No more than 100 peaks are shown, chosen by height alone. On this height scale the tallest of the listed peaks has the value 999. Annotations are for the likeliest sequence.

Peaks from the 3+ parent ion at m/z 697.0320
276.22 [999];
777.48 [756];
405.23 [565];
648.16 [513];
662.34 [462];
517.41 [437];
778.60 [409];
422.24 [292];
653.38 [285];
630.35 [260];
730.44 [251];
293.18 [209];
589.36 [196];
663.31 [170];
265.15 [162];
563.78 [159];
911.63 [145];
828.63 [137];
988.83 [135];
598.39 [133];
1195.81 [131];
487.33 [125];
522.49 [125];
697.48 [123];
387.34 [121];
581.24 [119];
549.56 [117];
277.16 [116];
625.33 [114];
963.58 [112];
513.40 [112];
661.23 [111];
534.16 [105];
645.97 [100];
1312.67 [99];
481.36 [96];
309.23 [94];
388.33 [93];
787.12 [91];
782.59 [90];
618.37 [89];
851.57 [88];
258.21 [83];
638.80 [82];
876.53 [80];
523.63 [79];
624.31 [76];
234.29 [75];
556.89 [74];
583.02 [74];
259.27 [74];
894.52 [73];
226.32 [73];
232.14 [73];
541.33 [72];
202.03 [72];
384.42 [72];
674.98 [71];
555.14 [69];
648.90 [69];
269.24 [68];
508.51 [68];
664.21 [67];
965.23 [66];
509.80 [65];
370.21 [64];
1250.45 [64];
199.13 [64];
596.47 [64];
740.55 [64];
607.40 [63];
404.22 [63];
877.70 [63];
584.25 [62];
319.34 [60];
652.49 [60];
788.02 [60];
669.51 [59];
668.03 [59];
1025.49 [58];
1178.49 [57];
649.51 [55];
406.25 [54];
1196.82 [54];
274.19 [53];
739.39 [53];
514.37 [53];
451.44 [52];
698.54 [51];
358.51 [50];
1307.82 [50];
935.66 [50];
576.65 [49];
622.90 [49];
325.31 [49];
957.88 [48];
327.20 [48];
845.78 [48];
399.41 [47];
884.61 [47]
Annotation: 274.19: y2 +VR, 517.41: y4 +EN, 630.35: y5 +L, 777.48: y6 +F, 876.53: y7 +V, 963.58: y8 +S, 1307.82: y11 +ENT, 782.59: b4, 911.63: b5 +E, 1025.49: b6 +N, 563.78: b7^2+ +T, 607.40: b8^2+ +S, 1312.67: b9 +V, 730.44: b10^2+ +F, 787.12: b11^2+ +L, 851.57: b12^2+ +E, 894.52: b5-NH3, 598.39: b8-H2O^2+, 648.16: b9-H2O^2+, 541.33: a2, 778.60: y6 isotope
ID: [+304.2054]-YTNVENTSVFLENVR (99%)
Modifications: an iTRAQ 8-plex tag on the N-terminus | Chemical formula: C85[13C]7H145N24[15N]O30 | Cleavages seen: 10 of 14 | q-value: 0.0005 | Precursor neutral mass: 2088.074 Da | Residues whose order the peaks leave open: Y1-V4, V14-R15

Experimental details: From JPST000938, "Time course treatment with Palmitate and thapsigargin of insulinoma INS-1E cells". Species: Rattus rattus. Conditions of this sample: material: INS-1E insulinoma cells; strain: INS-1E. Cleaved with trypsin. For these measurements the instrument was LTQ Orbitrap Velos and fragmentation was done by CID. Low-resolution MS/MS; allow 0.5 m/z on fragment masses.